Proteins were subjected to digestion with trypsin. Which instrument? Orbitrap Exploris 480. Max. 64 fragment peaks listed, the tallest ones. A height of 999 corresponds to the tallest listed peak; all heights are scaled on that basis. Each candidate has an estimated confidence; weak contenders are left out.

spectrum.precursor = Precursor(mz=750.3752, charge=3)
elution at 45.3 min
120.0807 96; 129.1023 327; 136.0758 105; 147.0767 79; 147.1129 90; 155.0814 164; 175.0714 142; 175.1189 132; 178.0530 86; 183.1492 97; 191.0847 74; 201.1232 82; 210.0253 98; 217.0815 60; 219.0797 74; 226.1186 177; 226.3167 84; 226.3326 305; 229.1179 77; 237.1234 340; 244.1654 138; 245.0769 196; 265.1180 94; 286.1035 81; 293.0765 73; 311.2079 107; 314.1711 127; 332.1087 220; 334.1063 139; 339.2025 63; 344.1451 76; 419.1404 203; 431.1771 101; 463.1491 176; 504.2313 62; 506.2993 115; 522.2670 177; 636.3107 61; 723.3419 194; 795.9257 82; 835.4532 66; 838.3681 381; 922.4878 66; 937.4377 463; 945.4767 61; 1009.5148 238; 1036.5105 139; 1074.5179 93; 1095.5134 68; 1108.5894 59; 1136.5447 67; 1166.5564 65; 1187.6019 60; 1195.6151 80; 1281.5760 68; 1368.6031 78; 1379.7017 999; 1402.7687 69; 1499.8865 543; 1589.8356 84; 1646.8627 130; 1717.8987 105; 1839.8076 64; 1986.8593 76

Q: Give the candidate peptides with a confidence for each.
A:
1. SSEDLAGPLPSSVSSSTTSSKPK | 99%

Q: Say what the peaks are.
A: 129.1023 = y1-H2O, 147.0767 = a2, 147.1129 = y1, 175.0714 = b2, 226.1186 = internal AGP, 244.1654 = y2, 286.1035 = b3-H2O, 332.1087 = internal SED, 339.2025 = internal LAGP, 419.1404 = b4, 835.4532 = y8, 922.4878 = y9, 1009.5148 = y10, 1108.5894 = y11, 1195.6151 = y12, 1379.7017 = y14, 1589.8356 = y16, 1646.8627 = y17, 1717.8987 = y18
Probably mixed in: MSDEVVDSNPYSR (2+, m/z 749.83): 175.1189 = y1, 219.0797 = b2, 334.1063 = b3, 463.1491 = b4, 522.2670 = y4, 636.3107 = y5, 723.3419 = y6, 838.3681 = y7, 937.4377 = y8, 1036.5105 = y9